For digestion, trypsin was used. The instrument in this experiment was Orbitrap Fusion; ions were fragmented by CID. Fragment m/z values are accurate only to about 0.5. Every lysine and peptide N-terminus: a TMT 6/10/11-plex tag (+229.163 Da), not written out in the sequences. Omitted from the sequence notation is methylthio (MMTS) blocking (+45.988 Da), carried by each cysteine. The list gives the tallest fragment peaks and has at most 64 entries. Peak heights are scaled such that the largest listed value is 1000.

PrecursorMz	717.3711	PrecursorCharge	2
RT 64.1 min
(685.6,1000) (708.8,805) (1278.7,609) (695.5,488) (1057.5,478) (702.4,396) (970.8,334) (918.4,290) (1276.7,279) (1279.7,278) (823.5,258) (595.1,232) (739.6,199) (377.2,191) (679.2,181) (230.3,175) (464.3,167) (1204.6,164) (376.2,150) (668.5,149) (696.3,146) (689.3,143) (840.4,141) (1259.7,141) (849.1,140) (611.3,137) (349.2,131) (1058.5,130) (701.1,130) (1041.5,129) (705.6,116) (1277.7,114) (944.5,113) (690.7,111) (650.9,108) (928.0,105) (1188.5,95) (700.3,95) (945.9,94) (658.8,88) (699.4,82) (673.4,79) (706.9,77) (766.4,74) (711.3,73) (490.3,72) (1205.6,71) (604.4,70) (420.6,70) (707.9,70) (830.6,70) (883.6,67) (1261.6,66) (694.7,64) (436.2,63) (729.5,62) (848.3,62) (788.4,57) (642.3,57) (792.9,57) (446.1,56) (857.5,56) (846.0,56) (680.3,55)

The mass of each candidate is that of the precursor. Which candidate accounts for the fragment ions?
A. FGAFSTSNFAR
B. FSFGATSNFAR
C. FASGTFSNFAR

Choose B, FSFGATSNFAR. Matched b and y ions stand at 9 for A, 15 for B and 7 for C.

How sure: almost certain, 99%
Marked peaks:
* 695.5 = y6
* 766.4 = y7
* 823.5 = y8
* 970.8 = y9
* 1057.5 = y10
* 377.2 = b1
* 464.3 = b2
* 611.3 = b3
* 668.5 = b4
* 739.6 = b5
* 840.4 = b6
* 1041.5 = b8
* 1188.5 = b9
* 1259.7 = b10
* 490.3 = y4-NH3
* 349.2 = a1
* 436.2 = a2
* 708.8 = precursor-H2O++
* 696.3 = y6 iso1
* 1058.5 = y10 iso1